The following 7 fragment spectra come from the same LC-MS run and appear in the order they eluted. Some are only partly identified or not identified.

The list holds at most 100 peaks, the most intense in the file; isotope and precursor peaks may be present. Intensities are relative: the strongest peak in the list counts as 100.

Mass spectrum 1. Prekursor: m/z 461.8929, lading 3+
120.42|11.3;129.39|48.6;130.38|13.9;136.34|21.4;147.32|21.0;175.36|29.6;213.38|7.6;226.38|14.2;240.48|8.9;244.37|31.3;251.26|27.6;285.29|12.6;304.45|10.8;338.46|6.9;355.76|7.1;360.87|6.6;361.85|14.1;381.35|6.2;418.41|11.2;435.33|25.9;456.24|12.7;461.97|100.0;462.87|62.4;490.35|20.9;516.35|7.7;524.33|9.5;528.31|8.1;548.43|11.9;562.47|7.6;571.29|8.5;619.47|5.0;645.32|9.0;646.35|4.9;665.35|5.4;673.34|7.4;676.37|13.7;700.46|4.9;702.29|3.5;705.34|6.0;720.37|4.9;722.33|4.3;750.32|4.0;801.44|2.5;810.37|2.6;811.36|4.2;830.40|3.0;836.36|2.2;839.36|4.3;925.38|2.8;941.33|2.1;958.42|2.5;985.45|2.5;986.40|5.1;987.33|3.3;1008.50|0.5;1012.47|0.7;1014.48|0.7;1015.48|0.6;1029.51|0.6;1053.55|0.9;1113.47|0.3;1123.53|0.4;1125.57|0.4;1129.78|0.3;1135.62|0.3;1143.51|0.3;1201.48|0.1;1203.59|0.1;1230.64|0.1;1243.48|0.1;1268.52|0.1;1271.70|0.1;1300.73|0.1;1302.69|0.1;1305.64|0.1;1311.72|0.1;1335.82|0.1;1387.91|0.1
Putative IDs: unidentified

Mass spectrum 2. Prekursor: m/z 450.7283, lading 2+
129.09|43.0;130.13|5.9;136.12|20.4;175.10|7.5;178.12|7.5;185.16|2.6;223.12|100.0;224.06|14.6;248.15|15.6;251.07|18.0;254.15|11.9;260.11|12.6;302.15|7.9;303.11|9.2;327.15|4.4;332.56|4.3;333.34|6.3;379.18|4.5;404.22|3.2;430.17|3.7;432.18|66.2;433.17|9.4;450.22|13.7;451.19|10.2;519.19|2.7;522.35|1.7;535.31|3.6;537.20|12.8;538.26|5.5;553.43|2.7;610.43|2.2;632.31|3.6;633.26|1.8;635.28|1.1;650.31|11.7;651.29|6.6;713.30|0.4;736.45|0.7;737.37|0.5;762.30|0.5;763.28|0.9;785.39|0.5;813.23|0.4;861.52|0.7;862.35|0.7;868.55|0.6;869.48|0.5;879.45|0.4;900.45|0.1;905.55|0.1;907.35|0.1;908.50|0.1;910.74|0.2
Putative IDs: {"SYLSAMKT": "75%"}
Labelled peaks:
136.12: imm(Y)
223.12: a2
248.15: y2
251.07: b2
260.11: y5-H2O^2
379.18: y3
432.18: y4-H2O
519.19: y5-H2O
537.20: y5
538.26: y5 13C
632.31: y6-H2O
650.31: y6

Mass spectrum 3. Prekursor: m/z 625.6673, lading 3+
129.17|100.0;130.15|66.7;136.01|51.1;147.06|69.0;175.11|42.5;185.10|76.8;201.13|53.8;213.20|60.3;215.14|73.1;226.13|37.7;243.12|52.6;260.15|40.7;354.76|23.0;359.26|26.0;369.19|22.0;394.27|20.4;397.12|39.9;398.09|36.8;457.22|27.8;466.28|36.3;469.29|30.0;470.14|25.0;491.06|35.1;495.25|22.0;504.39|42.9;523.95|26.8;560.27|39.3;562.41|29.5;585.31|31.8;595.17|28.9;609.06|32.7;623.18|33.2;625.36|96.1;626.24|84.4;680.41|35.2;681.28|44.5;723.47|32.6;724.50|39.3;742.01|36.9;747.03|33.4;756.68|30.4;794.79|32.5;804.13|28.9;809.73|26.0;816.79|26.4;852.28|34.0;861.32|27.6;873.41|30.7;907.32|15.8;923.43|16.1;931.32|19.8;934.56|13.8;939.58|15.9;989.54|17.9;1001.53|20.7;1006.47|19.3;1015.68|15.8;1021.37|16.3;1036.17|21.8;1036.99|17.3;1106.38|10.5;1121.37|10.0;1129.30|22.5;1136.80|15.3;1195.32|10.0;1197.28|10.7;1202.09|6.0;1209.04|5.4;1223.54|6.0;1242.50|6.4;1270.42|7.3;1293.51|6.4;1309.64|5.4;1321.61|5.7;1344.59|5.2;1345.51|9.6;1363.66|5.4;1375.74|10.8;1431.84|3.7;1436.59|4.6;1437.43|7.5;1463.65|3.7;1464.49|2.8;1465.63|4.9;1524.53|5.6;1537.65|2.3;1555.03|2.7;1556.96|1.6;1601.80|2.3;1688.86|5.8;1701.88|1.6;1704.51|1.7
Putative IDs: {"ELLQNSSNKEDIPFLK": "80%"}
Labelled peaks:
129.17: y1-H2O
147.06: y1
215.14: a2
243.12: b2
260.15: y2
466.28: b4-H2O
495.25: y8^2
504.39: y4
816.79: y14^2
861.32: y7
873.41: y15^2
989.54: y8

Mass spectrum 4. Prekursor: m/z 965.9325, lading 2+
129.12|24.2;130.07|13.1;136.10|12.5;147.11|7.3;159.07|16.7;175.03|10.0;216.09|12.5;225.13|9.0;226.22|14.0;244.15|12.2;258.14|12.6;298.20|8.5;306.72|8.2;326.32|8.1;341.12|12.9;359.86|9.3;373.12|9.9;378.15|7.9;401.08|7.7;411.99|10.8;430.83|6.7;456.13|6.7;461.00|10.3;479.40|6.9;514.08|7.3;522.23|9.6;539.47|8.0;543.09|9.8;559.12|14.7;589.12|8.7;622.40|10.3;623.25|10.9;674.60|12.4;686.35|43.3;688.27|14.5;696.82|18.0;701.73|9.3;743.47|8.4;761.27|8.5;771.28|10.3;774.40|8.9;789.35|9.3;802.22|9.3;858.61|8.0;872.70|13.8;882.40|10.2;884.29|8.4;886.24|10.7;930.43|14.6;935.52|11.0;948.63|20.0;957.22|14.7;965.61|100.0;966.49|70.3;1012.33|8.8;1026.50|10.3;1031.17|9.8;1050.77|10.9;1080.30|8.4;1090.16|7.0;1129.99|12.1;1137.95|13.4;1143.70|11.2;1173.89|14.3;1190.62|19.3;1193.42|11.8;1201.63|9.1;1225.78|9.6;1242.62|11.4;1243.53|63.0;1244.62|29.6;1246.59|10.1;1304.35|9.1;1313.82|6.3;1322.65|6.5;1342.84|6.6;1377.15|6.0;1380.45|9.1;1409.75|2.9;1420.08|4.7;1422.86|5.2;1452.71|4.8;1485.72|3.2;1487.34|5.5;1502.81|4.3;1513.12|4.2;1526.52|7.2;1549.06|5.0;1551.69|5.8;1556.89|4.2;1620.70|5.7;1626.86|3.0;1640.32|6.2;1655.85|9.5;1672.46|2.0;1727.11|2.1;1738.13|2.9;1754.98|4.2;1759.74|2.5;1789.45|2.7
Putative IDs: {"WENEEPDTEDPLDTIK": "65%"}
Labelled peaks:
129.12: y1-H2O
147.11: y1
559.12: b4
622.40: y11^2
686.35: y6
688.27: b5
930.43: y8
1243.53: y11
1244.62: y11 13C

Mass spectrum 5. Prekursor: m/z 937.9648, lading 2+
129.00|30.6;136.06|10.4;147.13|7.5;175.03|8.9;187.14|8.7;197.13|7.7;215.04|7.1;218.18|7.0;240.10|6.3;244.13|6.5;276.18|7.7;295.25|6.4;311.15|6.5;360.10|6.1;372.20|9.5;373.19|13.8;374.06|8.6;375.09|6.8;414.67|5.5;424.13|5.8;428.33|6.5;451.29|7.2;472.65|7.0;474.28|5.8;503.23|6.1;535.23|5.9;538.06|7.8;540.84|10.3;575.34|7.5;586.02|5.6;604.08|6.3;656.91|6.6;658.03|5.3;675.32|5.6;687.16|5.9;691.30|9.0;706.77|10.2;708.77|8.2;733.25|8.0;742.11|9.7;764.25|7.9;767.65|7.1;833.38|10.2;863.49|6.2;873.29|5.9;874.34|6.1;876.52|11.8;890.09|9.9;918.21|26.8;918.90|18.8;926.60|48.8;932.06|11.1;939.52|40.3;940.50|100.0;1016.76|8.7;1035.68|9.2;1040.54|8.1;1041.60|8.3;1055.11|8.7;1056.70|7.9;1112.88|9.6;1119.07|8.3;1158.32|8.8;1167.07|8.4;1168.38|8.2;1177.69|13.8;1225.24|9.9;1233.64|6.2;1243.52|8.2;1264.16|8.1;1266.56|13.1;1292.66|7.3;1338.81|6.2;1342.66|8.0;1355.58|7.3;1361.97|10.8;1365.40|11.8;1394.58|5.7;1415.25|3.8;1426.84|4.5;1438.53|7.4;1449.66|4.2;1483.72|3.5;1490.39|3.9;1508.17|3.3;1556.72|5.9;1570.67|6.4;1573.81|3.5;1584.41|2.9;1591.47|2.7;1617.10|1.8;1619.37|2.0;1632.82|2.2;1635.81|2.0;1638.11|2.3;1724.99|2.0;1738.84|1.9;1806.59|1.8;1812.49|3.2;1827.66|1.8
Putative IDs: no peptide assigned

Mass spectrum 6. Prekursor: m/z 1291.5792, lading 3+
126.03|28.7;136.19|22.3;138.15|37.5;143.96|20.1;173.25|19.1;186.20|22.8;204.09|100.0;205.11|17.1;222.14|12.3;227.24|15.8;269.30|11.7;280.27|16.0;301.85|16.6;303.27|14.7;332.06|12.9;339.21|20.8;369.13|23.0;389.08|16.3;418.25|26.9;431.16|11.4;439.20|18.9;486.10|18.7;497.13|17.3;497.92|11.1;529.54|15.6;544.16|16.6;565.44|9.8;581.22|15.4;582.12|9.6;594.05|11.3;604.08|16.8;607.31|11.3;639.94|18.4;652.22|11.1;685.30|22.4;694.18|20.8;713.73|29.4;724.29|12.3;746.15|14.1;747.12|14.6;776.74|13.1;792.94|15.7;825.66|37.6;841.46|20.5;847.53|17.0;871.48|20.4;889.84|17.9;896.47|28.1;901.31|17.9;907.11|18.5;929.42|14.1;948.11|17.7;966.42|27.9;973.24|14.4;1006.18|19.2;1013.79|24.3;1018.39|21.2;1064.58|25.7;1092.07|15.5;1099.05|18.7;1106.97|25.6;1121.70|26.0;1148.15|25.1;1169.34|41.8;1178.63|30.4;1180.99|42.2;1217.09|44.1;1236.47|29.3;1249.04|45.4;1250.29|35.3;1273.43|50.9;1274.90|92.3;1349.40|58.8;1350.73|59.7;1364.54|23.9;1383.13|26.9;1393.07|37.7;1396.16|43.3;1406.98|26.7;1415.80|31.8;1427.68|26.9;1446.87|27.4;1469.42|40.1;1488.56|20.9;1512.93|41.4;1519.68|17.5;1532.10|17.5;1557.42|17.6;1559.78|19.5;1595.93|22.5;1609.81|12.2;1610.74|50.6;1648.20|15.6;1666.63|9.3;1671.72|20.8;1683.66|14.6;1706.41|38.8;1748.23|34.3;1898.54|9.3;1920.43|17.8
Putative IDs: unknown

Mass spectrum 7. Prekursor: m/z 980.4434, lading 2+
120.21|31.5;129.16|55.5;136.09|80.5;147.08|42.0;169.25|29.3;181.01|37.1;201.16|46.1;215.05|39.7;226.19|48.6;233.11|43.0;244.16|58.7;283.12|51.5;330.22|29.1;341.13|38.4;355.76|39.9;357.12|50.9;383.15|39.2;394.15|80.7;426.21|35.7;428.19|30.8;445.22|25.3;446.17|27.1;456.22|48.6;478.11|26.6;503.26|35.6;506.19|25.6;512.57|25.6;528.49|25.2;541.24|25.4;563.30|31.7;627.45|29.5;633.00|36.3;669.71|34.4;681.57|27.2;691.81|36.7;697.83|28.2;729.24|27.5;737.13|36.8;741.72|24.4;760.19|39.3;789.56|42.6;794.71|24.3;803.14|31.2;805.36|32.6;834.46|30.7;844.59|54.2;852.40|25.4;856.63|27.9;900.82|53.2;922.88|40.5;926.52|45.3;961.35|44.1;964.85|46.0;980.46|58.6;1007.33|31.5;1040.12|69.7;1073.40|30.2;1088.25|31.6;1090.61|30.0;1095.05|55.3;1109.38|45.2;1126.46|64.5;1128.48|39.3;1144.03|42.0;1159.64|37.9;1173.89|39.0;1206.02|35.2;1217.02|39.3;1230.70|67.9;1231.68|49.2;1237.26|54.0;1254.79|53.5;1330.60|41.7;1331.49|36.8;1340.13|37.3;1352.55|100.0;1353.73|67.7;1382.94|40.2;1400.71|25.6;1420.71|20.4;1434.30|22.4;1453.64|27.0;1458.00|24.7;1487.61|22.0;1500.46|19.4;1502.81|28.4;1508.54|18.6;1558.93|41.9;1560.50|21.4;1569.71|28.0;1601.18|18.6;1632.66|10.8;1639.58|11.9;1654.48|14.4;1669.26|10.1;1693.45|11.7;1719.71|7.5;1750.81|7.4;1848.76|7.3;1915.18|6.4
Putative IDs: unknown

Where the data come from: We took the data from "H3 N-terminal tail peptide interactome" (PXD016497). The sample originates from Xenopus laevis. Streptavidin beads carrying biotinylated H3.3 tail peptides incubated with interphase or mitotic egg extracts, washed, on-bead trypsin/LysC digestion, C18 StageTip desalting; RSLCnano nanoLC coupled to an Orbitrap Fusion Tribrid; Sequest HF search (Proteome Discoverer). Conditions of this sample: material: egg extract; extract: biotinylated H3.3 N-terminal tail peptide pull-down, streptavidin beads. Proteins were cut into peptides with trypsin. Fragmentation method: HCD. The fragment scans are low resolution (about ±0.5 m/z).